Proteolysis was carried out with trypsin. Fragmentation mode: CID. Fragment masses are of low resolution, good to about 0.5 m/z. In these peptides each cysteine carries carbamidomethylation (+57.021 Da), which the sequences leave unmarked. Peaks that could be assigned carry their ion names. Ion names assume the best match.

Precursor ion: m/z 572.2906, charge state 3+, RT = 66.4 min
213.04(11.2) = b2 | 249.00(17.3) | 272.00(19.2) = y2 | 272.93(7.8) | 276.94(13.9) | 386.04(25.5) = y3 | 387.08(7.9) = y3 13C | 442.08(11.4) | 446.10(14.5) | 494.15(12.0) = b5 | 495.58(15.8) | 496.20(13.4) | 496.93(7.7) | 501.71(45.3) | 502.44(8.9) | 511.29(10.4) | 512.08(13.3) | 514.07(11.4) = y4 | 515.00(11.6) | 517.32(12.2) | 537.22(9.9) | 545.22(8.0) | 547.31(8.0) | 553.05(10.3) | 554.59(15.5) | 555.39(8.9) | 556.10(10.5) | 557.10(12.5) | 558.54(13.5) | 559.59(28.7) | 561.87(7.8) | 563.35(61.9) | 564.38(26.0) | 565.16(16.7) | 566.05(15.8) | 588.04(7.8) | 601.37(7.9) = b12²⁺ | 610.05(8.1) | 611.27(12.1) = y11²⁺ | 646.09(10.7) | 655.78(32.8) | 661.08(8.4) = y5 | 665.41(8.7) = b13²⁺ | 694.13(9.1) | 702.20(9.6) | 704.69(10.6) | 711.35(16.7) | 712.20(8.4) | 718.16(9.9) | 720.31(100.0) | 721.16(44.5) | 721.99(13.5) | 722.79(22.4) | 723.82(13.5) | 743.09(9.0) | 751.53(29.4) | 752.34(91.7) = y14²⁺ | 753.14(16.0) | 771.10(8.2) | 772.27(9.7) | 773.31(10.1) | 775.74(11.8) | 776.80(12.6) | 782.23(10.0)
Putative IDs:
- VLPALAGAMDDFQNPR (prob. 0.99)
Mass error: -0.5 ppm | Share of listed intensity explained: 19% | Order not fixed by the main ion series: V1-L2, P3-L5, A6-D11, P15-R16